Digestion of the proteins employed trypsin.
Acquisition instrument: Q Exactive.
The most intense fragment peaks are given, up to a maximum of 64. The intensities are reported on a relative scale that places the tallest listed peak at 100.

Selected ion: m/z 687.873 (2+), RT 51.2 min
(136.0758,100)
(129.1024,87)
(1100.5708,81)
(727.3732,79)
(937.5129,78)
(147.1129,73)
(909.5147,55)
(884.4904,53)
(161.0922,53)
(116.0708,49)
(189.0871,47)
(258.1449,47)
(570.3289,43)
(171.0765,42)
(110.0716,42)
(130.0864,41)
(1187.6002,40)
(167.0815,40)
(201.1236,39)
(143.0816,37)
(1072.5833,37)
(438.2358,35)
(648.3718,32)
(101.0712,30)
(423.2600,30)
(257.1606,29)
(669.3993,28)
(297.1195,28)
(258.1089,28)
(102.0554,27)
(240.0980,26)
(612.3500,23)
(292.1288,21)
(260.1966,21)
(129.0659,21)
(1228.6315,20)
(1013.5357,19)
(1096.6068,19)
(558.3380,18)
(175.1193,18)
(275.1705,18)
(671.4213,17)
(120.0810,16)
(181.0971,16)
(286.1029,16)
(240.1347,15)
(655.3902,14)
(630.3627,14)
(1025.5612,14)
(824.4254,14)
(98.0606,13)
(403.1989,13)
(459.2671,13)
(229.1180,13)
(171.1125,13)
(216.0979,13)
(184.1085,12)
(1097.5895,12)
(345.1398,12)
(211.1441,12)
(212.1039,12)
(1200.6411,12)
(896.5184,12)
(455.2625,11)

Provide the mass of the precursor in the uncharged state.
Using (m/z − 1.00728) × 2, the mass is 1373.731 Da.

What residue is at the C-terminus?
The residue is lysine (K).

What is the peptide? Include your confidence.
DLNLRDPIYQK
Estimated probability: 0.99

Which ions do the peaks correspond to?
y1: 147.11
y2: 275.17
y3: 438.24
y5: 648.37
y10++: 630.36
b2: 229.12
b5: 612.35
b6: 727.37
b7: 824.43
b8: 937.51
b9: 1100.57
b10: 1228.63
y1-H2O: 129.10
y1-NH3: 130.09
y2-H2O: 257.16
y2-NH3: 258.14
a2: 201.12
a8: 909.51
a9: 1072.58
a10: 1200.64
imm(Q): 101.07
imm(Y): 136.08
Another precursor seems to contribute: STSSESQVFYLK, charge 2, m/z 688.34; its peaks: b2 189.09, y2 260.20, y3 423.26, y4 570.33, y5 669.40, y7 884.49, y8 1013.54, y10 1187.60